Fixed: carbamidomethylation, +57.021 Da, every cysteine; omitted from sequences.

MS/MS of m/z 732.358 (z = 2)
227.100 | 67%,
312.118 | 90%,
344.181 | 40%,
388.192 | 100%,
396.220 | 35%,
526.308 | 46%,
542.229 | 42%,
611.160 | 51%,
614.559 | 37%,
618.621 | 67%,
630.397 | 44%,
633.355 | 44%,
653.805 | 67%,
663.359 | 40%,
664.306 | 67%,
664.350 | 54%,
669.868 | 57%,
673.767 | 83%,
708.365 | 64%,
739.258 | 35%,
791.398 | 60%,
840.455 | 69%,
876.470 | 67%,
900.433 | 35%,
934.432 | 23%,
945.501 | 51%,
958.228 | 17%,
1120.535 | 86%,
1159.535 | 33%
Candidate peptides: {"HEPVTVQGSGQPLD": "70%"}
Observed mass: 1462.701 Da
Marked peaks:
344.181: y(3)
663.359: b(6)
791.398: b(7)
900.433: y(9)
1120.535: b(11)

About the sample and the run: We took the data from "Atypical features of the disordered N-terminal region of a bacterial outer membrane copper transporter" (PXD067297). The material is from Caulobacter vibrioides NA1000. Experimental condition: strain: NA1000; medium: PYE. Digestion enzyme: trypsin. Instrument = timsTOF Pro.